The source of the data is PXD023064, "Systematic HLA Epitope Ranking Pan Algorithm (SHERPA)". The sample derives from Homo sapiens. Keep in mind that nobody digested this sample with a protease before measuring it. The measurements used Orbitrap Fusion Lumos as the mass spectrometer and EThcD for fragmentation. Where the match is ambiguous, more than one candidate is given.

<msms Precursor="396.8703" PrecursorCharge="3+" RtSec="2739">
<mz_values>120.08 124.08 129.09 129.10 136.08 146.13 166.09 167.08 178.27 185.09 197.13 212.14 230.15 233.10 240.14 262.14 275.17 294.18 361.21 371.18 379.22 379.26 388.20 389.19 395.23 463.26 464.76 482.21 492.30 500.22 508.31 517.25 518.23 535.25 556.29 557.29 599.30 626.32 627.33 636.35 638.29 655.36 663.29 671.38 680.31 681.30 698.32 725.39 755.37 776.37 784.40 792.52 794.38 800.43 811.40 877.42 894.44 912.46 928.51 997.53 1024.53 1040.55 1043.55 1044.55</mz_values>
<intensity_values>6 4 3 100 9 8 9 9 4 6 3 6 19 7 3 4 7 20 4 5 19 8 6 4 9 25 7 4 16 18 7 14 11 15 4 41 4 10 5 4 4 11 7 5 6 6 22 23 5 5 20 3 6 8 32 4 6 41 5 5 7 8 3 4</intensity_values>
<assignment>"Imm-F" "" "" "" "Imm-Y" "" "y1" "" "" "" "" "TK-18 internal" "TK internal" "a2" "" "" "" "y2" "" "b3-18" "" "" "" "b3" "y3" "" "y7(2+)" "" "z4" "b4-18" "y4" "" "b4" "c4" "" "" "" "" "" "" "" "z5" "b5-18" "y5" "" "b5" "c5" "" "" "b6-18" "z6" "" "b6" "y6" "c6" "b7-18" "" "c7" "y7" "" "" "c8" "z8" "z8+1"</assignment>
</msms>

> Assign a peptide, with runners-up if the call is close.
EMKEYITKF [0.99]

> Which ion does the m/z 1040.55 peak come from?
m/z 1040.55 represents c8, namely the first 8 residues (EMKEYITK), charge 1+.